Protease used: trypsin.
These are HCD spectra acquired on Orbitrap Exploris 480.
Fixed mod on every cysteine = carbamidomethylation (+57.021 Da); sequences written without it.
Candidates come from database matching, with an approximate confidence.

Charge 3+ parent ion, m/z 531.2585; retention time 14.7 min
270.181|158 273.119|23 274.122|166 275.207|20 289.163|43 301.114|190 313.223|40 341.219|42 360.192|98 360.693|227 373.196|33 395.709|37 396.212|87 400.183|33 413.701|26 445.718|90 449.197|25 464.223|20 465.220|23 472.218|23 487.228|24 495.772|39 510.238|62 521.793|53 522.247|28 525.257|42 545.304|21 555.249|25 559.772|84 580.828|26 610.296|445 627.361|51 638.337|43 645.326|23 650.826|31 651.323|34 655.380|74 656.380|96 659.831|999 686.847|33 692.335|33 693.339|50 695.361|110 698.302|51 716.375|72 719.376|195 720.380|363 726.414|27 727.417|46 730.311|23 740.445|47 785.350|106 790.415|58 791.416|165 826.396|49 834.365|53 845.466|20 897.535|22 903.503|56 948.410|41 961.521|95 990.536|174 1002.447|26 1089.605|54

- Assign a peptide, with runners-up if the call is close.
  CIVTVEGRVENCR
Confidence in the match: 99%

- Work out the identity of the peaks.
  449.20 y3 | 445.72 y7 2+ | 510.24 y8 2+ | 559.77 y9 2+ | 610.30 y10 2+ | 659.83 y11 2+ | 716.38 y12 2+ | 274.12 b2 | 1002.45 y8-NH3 | 650.83 y11-H2O 2+ | 651.32 y11-NH3 2+ | 525.26 p-H2O 3+
Likely co-fragmented peptide: TVNDAVSYINTHKK, charge 3, m/z 530.62; its peaks: 275.21 y2 | 627.36 y5 | 740.45 y6 | 903.50 y7 | 990.54 y8 | 1089.61 y9